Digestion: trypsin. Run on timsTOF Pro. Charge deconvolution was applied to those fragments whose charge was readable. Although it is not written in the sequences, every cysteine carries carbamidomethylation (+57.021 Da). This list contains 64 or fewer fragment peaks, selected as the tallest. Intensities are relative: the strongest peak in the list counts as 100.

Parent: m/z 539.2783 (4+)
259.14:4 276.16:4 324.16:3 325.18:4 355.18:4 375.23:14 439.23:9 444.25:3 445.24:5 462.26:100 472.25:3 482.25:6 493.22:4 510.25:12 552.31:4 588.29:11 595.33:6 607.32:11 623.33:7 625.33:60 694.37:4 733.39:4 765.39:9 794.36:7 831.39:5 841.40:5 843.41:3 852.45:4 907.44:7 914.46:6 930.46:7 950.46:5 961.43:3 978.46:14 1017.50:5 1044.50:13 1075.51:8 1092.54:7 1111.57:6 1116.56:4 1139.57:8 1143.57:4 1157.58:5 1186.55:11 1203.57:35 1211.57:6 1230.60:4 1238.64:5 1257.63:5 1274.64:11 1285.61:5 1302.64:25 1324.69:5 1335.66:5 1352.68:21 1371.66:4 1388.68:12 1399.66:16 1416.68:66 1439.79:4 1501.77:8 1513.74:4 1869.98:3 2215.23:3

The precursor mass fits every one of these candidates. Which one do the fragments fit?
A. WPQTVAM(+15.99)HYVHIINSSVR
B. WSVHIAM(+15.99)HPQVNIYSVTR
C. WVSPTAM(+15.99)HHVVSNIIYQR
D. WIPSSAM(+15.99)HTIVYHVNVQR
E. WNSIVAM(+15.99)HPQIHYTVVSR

Answer: B

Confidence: near certain
Peak assignments: y2-NH3 at 259.14 | y2 at 276.16 | int SVH at 324.16 | int PQV at 325.18 | b3-H2O at 355.18 | y3 at 375.23 | int PQVN at 439.23 | y4-H2O at 444.25 | y4-NH3 at 445.24 | y4 at 462.26 | a4 at 482.25 | b4 at 510.25 | int PQVNI at 552.31 | a5 at 595.33 | y5-H2O at 607.32 | b5 at 623.33 | y5 at 625.33 | b6 at 694.37 | b13++ at 765.39 | b7 at 841.40 | y7 at 852.45 | b8-CH4SO at 914.46 | a8 at 950.46 | b8 at 978.46 | b9 at 1075.51 | b10-CH4SO at 1139.57 | b10-NH3 at 1186.55 | b10 at 1203.57 | b11-CH4SO at 1238.64 | a11 at 1274.64 | b11-NH3 at 1285.61 | b11 at 1302.64 | b12-CH4SO at 1352.68 | a12 at 1388.68 | b12-NH3 at 1399.66 | b12 at 1416.68